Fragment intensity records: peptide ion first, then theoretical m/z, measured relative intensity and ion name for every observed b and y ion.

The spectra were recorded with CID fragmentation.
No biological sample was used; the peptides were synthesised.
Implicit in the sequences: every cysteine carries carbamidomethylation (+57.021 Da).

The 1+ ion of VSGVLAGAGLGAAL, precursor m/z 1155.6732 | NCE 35
{501.303, 3} y6
{527.319, 1} b6
{572.340, 3} y7
{584.340, 1} b7
{629.362, 11} y8
{655.377, 11} b8
{700.399, 9} y9
{712.399, 7} b9
{813.483, 10} y10
{825.483, 33} b10
{882.504, 15} b11
{912.551, 2} y11
{953.541, 66} b12
{969.573, 5} y12
{1024.579, 100} b13

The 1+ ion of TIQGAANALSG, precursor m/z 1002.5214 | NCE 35
{471.256, 2} b5
{532.273, 3} y6
{542.293, 7} b6
{603.310, 2} y7
{656.336, 10} b7
{660.331, 11} y8
{727.373, 58} b8
{788.390, 38} y9
{840.457, 100} b9
{901.474, 3} y10
{927.489, 81} b10

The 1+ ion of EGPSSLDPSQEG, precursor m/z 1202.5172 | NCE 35
{517.225, 100} y5
{632.252, 35} y6
{686.299, 33} b7
{745.336, 10} y7
{783.352, 1} b8
{832.368, 12} y8
{870.384, 6} b9
{919.400, 2} y9
{998.443, 30} b10
{1016.453, 48} y10
{1073.475, 3} y11
{1127.485, 61} b11

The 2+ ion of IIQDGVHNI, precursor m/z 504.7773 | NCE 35
{227.175, 36} b2
{241.640, 2} y4++
{246.145, 2} y2
{270.150, 2} y5++
{355.234, 19} b3
{383.204, 43} y3
{391.693, 40} y7++
{439.230, 10} b8++
{448.235, 14} y8++
{470.261, 11} b4
{482.272, 28} y4
{527.282, 2} b5
{539.294, 16} y5
{626.351, 11} b6
{654.321, 39} y6
{763.410, 4} b7
{782.379, 100} y7
{877.453, 3} b8
{895.463, 5} y8

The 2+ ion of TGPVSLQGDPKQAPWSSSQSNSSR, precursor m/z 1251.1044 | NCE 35
{555.314, 2} b6
{683.372, 2} b7
{765.349, 2} y7
{823.898, 3} y15++
{852.381, 2} y8
{855.421, 28} b9
{939.413, 3} y9
{1074.009, 2} y20++
{1080.568, 2} b11
{1172.070, 2} y22++
{1200.581, 1} y23++
{1208.627, 3} b12
{1222.545, 16} y11
{1279.664, 5} b13
{1293.582, 9} y12
{1421.640, 3} y13
{1646.788, 100} y15
{1649.828, 1} b16
{1761.815, 1} y16
{1818.837, 2} y17

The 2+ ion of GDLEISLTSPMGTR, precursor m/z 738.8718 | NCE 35
{286.140, 2} b3
{333.188, 4} y3
{415.182, 10} b4
{464.229, 2} y4
{528.266, 24} b5
{561.281, 76} y5
{596.306, 2} y11++
{615.298, 16} b6
{648.313, 100} y6
{652.848, 3} y12++
{710.361, 22} y13++
{728.383, 31} b7
{749.361, 89} y7
{829.430, 50} b8
{862.445, 26} y8
{916.462, 28} b9
{949.477, 76} y9
{1062.561, 19} y10
{1144.555, 5} b11
{1191.604, 2} y11
{1201.577, 2} b12
{1302.625, 3} b13

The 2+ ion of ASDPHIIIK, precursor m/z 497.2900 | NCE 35
{147.113, 3} y1
{159.076, 2} b2
{260.197, 6} y2
{274.103, 5} b3
{312.216, 10} y5++
{360.742, 100} y6++
{373.281, 9} y3
{418.255, 47} y7++
{461.771, 26} y8++
{486.365, 7} y4
{508.215, 2} b5
{621.299, 7} b6
{623.424, 6} y5
{720.477, 54} y6
{734.383, 9} b7
{835.504, 12} y7
{847.467, 14} b8
{922.536, 1} y8

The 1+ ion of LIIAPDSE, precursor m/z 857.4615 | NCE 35
{340.259, 2} b3
{411.297, 7} b4
{447.172, 100} y4
{508.349, 1} b5
{518.209, 53} y5
{623.376, 3} b6
{631.293, 14} y6
{710.408, 18} b7
{744.377, 3} y7

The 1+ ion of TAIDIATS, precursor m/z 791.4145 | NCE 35
{286.176, 2} b3
{391.219, 4} y4
{401.203, 32} b4
{506.246, 5} y5
{514.287, 63} b5
{585.324, 93} b6
{619.330, 11} y6
{686.372, 100} b7

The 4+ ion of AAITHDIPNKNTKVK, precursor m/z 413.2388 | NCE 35
{143.081, 3} b2
{310.191, 2} y8+++
{347.885, 16} y9+++
{426.226, 1} b12+++
{431.914, 4} y11+++
{464.782, 6} y8++
{465.597, 19} y12+++
{503.291, 100} y13+++
{521.324, 8} y9++
{526.970, 25} y14+++
{578.838, 2} y10++
{609.299, 4} b6
{647.367, 3} y11++
{697.891, 1} y12++